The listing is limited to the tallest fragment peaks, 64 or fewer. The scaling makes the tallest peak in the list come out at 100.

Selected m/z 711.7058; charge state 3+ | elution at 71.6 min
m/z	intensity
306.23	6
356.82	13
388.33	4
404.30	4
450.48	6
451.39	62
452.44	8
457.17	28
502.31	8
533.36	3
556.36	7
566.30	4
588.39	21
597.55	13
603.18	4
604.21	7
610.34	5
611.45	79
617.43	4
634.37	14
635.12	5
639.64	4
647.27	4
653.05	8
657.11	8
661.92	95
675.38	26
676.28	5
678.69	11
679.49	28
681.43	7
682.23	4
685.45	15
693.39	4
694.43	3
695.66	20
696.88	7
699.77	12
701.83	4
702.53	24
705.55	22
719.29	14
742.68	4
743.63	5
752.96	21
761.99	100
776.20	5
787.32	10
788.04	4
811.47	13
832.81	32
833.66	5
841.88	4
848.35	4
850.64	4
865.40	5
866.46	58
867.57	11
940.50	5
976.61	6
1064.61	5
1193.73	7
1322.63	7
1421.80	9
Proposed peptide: (tmtpro)-VEGEFPTEEVTC(cam)K(tmtpro), high, 99%
Modifications: a TMTpro tag on the N-terminus, carbamidomethylation on C12 and a TMTpro tag on K13 | Theoretical neutral mass: 2132.0957 Da | Matched intensity: 67% | Cleavages seen: 10 of 12 | Protein's organism: Homo sapiens
Annotation:
  451.39 y1+
  611.45 y2+
  306.23 y2++
  356.82 y3++
  811.47 y4+
  940.50 y5+
  634.37 y8++
  865.40 y12++
  404.30 b1+
  533.36 b2+
  719.29 b4+
  866.46 b5+
  1064.61 b7+
  1193.73 b8+
  597.55 b8++
  1322.63 b9+
  661.92 b9++
  1421.80 b10+
  761.99 b11++
  841.88 b12++
  588.39 b8-H2O++
  653.05 b9-H2O++
  702.53 b10-H2O++
  752.96 b11-H2O++
  832.81 b12-H2O++
  452.44 y1+ isotope
  867.57 b5+ isotope

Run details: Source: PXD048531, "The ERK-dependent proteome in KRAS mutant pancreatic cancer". In terms of species, the sample is from Homo sapiens. Sample details: material: cultured cells; health: pancreatic ductal adenocarcinoma (KRAS mutant); extract: total peptides (global proteome); multiplexed conditions: SCH772984 1 uM vs vehicle (DMSO), 1 h and 24 h; fraction: 8. Digestion of the proteins employed trypsin. MS/MS on Orbitrap Fusion Lumos, fragmentation by CID. Expect fragment mass errors of up to 0.5 m/z.